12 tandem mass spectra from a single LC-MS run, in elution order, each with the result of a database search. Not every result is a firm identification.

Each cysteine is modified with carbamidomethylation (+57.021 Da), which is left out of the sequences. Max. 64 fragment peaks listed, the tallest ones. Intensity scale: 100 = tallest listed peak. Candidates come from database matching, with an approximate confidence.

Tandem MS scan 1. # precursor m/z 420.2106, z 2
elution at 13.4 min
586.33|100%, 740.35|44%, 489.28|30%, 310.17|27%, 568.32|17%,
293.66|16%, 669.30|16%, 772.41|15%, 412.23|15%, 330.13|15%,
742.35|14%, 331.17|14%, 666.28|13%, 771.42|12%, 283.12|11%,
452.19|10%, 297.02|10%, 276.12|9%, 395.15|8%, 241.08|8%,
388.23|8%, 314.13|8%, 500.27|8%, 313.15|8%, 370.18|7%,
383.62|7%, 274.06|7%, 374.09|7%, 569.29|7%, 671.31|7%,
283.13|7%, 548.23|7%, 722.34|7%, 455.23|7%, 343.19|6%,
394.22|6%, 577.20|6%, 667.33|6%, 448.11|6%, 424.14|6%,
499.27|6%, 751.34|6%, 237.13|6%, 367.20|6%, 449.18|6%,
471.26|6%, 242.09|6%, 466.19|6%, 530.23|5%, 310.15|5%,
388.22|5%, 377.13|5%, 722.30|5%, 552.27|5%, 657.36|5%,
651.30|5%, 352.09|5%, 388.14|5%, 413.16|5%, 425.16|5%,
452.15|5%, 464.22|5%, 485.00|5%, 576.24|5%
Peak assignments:
ion	m/z
y2	310.17
y5	669.30
y6	740.35
y5-H2O	651.30
y6-H2O	722.34
Proposed sequence: VAEETYK (very likely)
Cleavages seen: 3 of 6; From protein: Aminopeptidase N (CCNA_03680, A0A0H3CCT8)

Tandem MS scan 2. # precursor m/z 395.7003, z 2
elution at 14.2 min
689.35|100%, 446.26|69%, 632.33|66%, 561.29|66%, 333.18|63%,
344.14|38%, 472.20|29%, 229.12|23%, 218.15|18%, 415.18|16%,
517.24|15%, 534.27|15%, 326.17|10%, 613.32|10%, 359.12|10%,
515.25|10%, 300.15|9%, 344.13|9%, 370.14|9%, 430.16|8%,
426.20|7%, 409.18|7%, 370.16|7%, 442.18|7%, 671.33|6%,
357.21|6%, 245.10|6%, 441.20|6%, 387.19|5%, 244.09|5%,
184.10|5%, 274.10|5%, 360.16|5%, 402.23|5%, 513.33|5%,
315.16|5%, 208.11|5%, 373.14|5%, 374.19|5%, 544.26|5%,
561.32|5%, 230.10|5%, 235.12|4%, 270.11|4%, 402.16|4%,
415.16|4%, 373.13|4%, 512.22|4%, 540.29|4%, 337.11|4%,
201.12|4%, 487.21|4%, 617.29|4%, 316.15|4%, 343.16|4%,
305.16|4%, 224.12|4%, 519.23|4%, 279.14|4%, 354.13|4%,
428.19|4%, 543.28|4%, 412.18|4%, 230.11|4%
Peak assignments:
ion	m/z
y2	218.15
y3	333.18
y4	446.26
y5	561.29
y6	632.33
y7	689.35
b3	230.11
y2-NH3	201.12
y3-NH3	316.15
y5-H2O	543.28
y5-NH3	544.26
y7-H2O	671.33
prec-NH3 2+	387.19
int. GAD	244.09
int. ADLD	415.18
Proposed sequence: TGADLDAK (near certain)
Cleavages seen: 6 of 7; From protein: PspA/IM30 family regulatory protein (CCNA_02447, A0A0H3CC43)

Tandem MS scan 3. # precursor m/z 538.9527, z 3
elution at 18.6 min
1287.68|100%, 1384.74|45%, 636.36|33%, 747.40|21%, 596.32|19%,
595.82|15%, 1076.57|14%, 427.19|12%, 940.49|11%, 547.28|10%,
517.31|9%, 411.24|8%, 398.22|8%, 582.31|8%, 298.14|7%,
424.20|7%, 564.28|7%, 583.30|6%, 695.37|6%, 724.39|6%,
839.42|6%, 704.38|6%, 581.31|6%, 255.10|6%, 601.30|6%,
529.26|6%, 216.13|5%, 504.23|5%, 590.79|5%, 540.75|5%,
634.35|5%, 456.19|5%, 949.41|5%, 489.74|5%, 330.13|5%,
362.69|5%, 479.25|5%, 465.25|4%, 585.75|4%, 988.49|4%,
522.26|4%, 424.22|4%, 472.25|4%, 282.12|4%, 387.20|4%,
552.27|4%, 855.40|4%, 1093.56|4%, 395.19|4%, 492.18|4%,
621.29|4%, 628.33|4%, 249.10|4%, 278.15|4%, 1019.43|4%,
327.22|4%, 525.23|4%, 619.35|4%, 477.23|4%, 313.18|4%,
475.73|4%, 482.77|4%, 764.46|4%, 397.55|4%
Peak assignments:
ion	m/z
y3	411.24
y5	636.36
y6	764.46
y8 2+	482.77
y9	1093.56
y9 2+	547.28
y10 2+	595.82
y11	1287.68
y12	1384.74
y9-NH3	1076.57
int. PEA	298.14
int. EAE	330.13
int. PPEA	395.19
y10 2+ M+1	596.32
Proposed sequence: MVPPPEAEKPQHVR (near certain)
Cleavages seen: 8 of 13; From protein: Iron-sulfur cluster carrier protein (CCNA_02180, A0A0H3CBE0)

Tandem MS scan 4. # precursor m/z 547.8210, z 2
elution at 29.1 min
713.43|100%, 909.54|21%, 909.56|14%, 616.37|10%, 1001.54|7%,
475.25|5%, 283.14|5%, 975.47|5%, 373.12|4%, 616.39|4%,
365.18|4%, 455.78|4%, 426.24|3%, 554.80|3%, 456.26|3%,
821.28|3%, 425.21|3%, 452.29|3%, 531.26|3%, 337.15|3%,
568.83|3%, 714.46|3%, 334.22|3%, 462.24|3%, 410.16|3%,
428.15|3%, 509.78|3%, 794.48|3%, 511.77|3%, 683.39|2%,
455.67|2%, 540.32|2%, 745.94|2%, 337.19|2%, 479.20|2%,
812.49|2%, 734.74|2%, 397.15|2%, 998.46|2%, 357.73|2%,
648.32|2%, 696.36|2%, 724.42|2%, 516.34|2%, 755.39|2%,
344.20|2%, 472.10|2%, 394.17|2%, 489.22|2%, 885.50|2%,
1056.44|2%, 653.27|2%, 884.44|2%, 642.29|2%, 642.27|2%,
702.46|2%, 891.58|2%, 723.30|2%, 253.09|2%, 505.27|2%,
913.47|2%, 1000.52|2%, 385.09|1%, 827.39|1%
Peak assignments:
ion	m/z
y6	616.37
y7	713.43
y8	812.49
y9	909.56
b3	283.14
y8-H2O	794.48
b4-NH3	365.18
b5-NH3	462.24
Proposed sequence: GQPVPTIVGAR (very likely)
Cleavages seen: 4 of 10; From protein: Rhamnosyl transferase (CCNA_00497, A0A0H3C6Z5)

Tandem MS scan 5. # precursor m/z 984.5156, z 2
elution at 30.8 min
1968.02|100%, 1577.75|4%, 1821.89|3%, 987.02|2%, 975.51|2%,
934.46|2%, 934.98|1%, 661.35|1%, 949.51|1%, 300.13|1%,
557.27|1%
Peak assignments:
ion	m/z
y7	661.35
y17 2+	934.98
b8	949.51
b17	1821.89
prec-H2O 2+	975.51
prec	1968.02
Proposed sequence: VTTYQISRPFNAGSAEVK (toss-up)

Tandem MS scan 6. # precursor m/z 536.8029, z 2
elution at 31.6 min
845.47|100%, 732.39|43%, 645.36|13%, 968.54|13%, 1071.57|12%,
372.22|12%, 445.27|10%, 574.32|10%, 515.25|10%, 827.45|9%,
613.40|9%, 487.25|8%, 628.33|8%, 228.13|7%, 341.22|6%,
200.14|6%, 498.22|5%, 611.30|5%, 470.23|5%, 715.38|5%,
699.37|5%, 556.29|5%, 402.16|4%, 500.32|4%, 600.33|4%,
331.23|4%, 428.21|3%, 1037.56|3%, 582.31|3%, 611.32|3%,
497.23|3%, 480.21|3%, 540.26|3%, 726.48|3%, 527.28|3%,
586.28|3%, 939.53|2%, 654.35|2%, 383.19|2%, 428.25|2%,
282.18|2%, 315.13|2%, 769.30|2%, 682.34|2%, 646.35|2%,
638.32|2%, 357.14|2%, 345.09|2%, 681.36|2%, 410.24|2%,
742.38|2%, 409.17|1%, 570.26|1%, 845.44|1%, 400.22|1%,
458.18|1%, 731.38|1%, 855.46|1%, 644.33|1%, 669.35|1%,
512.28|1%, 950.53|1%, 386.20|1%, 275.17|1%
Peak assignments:
ion	m/z
y3	331.23
y4	445.27
y5	574.32
y6	645.36
y7	732.39
y8	845.47
b2	228.13
b3	341.22
b4	428.25
b6	628.33
b7	742.38
b8	855.46
y8-H2O	827.45
b4-H2O	410.24
b6-NH3	611.30
a2	200.14
a6	600.33
int. AEN	315.13
int. SAEN	402.16
int. AENL	428.21
Proposed sequence: NILSAENLAK (near certain)
Cleavages seen: 7 of 9; From protein: D-3-phosphoglycerate dehydrogenase (CCNA_03322, A0A0H3CCT7)

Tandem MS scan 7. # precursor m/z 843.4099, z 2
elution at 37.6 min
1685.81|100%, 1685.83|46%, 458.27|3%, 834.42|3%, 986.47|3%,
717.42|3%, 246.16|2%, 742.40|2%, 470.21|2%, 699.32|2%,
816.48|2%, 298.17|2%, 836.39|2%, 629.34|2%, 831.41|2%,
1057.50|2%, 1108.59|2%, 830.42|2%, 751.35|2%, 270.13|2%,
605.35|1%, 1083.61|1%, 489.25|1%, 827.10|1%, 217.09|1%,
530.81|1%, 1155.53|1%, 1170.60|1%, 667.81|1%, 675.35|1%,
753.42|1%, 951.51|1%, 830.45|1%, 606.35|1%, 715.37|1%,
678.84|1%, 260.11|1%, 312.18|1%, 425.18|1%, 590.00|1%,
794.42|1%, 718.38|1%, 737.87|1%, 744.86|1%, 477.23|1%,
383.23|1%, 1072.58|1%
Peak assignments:
ion	m/z
y4	458.27
y5	605.35
y6	742.40
y8	986.47
y9	1057.50
y10	1170.60
y11 2+	678.84
b5	629.34
prec-H2O 2+	834.42
prec	1685.83
Proposed sequence: LSEWLAEDHFPSVR (very likely)
Cleavages seen: 7 of 13; From protein: Uncharacterized protein (CCNA_00236, A0A0H3C339)

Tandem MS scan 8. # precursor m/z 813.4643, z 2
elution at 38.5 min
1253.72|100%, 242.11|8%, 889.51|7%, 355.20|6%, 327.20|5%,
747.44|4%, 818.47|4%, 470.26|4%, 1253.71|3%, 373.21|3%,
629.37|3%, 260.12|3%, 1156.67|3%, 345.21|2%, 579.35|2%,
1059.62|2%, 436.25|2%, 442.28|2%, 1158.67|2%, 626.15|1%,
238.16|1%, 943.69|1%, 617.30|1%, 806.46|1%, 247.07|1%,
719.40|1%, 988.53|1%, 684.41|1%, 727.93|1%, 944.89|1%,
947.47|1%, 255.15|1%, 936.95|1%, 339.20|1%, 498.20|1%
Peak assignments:
ion	m/z
b3	260.12
b4	373.21
b9 2+	442.28
b12	1253.72
b3-H2O	242.11
b4-H2O	355.20
a4	345.21
Proposed sequence: STALRLLAGLEQPTR (long shot)

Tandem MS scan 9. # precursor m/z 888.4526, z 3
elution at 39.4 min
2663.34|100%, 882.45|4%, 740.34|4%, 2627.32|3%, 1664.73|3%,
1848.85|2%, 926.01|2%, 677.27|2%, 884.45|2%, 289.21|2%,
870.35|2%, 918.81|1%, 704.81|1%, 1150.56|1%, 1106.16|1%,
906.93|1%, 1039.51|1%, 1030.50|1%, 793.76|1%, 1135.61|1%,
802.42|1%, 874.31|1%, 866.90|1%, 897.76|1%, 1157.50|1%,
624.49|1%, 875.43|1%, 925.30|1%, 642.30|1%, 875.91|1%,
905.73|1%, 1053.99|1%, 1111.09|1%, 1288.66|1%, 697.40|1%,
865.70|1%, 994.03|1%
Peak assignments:
ion	m/z
y13 2+	697.40
y18 2+	994.03
b7	677.27
b11	1157.50
b16	1664.73
b18	1848.85
prec-H2O 3+	882.45
prec	2663.34
Proposed sequence: ASTESSNHSQQIHADALALETAILR (toss-up)

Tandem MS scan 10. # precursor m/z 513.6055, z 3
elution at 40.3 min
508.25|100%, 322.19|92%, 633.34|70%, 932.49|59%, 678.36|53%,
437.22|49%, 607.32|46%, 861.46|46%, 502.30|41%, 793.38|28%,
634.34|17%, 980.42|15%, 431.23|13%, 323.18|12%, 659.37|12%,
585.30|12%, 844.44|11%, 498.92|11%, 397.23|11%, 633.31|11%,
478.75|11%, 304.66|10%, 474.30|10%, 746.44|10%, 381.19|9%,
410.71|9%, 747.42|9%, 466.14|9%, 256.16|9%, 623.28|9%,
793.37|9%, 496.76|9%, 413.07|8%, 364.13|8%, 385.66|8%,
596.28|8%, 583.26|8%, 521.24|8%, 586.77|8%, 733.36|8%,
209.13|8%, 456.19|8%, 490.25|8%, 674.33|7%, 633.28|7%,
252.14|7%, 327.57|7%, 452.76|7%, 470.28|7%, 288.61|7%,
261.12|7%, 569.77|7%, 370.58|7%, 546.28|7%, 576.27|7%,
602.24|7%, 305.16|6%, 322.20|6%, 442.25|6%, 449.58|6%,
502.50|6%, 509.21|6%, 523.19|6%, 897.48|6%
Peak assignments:
ion	m/z
y2	322.19
y3	437.22
y4	508.25
y5	607.32
y6	678.36
y7	793.38
b4	502.30
b5	633.34
b7	861.46
b7 2+	431.23
b8	932.49
y2-NH3	305.16
y4-H2O	490.25
b2-NH3	209.13
b12-NH3 2+	674.33
int. PY	261.12
int. PYLMID	733.36
Proposed sequence: KPYLMIDAVADFR (near certain)
Cleavages seen: 8 of 12; From protein: Deoxyhypusine synthase-like protein (CC_0359, Q9AB72)

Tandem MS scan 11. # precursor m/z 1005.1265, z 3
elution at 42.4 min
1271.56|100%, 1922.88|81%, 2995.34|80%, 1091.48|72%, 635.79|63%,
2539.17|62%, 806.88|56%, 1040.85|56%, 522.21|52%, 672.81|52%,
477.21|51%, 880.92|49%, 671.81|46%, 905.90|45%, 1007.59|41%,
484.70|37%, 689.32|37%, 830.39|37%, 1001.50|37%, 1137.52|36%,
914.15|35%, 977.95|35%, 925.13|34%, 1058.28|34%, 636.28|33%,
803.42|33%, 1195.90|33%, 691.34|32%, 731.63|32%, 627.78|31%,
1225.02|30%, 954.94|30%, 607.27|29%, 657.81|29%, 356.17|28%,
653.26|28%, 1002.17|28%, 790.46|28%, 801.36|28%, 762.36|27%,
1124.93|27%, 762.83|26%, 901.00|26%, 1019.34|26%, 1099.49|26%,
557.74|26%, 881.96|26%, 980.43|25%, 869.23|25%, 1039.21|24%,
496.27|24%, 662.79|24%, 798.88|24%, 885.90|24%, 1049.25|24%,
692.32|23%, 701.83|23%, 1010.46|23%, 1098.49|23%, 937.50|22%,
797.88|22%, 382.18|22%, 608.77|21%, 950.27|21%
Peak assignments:
ion	m/z
y6	689.32
y10	1091.48
y11 2+	627.78
b10 2+	522.21
b11 2+	557.74
b12 2+	607.27
b13 2+	635.79
b17 2+	806.88
b19	1922.88
y12-H2O 2+	692.32
b9-H2O 2+	484.70
b16-H2O 2+	762.36
b17-H2O 2+	797.88
int. AFY	382.18
Proposed sequence: DAHPM[Oxidation]AVM[Oxidation]TGAVGALSAFYSDSINVDDAR (very likely)
Cleavages seen: 8 of 28; From protein: Citrate synthase (CCNA_01983, A0A0H3C985)

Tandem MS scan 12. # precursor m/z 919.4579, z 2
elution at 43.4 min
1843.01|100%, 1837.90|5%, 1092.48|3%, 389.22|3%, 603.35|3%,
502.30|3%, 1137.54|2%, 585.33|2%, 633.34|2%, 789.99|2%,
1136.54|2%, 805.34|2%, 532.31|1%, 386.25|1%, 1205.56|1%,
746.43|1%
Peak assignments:
ion	m/z
y6	805.34
y9	1092.48
y10	1205.56
b3	389.22
b4	502.30
b5	633.34
b6	746.43
prec	1837.90
Proposed sequence: FLQLMLTSVCEMTHK (very likely)
Cleavages seen: 5 of 14; From protein: Ketoacyl reductase hetN (hetN, A0A0H3C620)

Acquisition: Organism(s): Caulobacter vibrioides NA1000. Sample conditions: strain: NA1000; material: whole cells. Enzyme: trypsin. Instrument for these spectra: timsTOF Pro.